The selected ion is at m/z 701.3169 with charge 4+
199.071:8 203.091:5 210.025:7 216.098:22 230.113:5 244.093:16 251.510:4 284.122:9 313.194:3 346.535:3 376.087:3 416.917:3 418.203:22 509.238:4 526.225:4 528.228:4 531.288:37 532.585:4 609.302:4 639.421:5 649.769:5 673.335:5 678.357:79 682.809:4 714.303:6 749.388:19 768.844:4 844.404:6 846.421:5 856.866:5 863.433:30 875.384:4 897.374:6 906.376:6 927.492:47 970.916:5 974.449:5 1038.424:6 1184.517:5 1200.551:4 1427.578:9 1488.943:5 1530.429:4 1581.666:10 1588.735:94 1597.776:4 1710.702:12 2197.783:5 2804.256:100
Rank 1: (cam)-GEDSSEEKHLEEPGETQNAFLNER
Conf.: 0.25
Also possible: GE(cam)DSSEEKHLEEPGETQNAFLNER (confidence 0.10)
Same sequence; the site is what is uncertain.
Fragment matches for the leading candidate:
418.203  y(3) +NER
531.288  y(4) +L
678.357  y(5) +F
749.388  y(6) +A
863.433  y(7) +N
244.093  b(2) +(cam)-GE
649.769  b(11)^2+
1427.578  b(12) +E
714.303  b(12)^2+
1581.666  b(14) +PG
1710.702  b(15) +E
906.376  b(16)^2+ +T
846.421  y(7)-17
1038.424  b(9)-18
897.374  b(16)-18^2+
1184.517  b(21)-17^2+
216.098  a(2)
230.113  internal-TQ
284.122  internal-EPG
509.238  internal-HLEE

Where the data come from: Organism: Homo sapiens. Label-free proteomics of cerebrospinal fluid from children with bacterial meningitis, viral meningitis and non-infected hospital controls. The aim is to find proteins that distinguish bacterial meningitis from the other groups as diagnostic biomarkers. Enzyme: trypsin. These spectra were measured on Q Exactive. Fragment m/z values are singly charged equivalents where a charge could be assigned, and as recorded otherwise.